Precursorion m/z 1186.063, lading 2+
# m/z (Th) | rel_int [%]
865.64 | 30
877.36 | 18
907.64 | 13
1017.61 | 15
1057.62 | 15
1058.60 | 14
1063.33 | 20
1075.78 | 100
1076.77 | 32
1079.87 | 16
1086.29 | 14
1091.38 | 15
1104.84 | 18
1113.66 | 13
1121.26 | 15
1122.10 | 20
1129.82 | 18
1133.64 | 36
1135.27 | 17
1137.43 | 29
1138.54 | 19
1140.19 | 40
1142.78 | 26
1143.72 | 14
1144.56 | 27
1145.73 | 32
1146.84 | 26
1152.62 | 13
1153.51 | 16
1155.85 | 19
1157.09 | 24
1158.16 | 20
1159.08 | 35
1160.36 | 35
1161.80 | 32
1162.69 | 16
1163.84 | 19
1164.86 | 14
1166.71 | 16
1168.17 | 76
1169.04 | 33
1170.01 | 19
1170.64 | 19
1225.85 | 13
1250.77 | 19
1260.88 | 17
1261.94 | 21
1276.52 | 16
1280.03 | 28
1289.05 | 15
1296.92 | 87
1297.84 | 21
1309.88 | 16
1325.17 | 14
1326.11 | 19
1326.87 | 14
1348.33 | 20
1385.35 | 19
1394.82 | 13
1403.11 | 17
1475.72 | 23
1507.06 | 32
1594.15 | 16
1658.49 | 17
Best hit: ETIGLGGPGNNTNAPLSGSGNNTTQ, probability 0.90
Modified residues: none
Calculated monoisotopic mass: 2370.1048 Da
Matched intensity: 25%
Backbone bonds with an ion: 6 of 24
Organism: Selaginella moellendorffii
Precursor neutral mass: 2370.111 Da
Residues whose order the peaks leave open: E1-N10, N11-T12, P15-L16, G18-Q25
Ions assigned:
y9: 865.64
y11: 1075.78
y13: 1260.88
y15: 1475.72
b13: 1225.85
b14: 1296.92
b16: 1507.06
b17: 1594.15
y11 M+1: 1076.77
b14 M+1: 1297.84

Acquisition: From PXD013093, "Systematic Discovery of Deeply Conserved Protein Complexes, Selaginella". The sample analysed here came from Selaginella moellendorffii. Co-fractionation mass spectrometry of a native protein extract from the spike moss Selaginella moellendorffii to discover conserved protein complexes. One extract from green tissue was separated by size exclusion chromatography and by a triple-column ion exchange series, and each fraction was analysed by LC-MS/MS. Conditions of this sample: run type: fraction series; material: green tissue; extract: native protein extract, size exclusion chromatography; fraction: SEC fraction 23. Enzymatic digestion was performed using trypsin. Measured on Orbitrap Fusion Lumos. Fragment m/z values are accurate only to about 0.5.